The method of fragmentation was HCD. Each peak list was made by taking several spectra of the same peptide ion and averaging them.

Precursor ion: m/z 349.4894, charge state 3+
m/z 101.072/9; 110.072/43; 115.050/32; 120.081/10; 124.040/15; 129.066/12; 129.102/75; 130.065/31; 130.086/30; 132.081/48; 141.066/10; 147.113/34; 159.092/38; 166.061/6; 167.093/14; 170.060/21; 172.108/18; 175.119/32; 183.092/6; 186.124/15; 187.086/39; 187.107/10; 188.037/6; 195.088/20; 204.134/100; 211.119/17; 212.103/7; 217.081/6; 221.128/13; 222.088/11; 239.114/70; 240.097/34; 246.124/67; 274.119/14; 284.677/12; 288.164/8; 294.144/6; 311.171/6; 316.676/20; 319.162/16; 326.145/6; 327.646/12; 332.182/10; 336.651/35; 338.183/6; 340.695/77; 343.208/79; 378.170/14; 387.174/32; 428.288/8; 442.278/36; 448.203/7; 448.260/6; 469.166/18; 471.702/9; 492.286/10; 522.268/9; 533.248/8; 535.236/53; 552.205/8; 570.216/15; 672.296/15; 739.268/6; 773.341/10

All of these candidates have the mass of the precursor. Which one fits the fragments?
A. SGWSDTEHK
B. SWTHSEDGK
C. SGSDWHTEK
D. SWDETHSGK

B.

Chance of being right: 99%
Fragment annotation: y1 (147.113) | y2 (204.134) | y3 (319.162) | y4 (448.203) | y5 (535.236) | y6 (672.296) | y6²⁺ (336.651) | y7 (773.341) | y7²⁺ (387.174) | b2 (274.119) | y1-H2O (129.102) | y1-NH3 (130.086) | y2-H2O (186.124) | y2-NH3 (187.107) | y6-H2O²⁺ (327.646) | y7-H2O²⁺ (378.170) | y8-NH3²⁺ (471.702) | a2 (246.124) | int THS (326.145) | int HSED (469.166) | imm H (110.072) | imm W (159.092)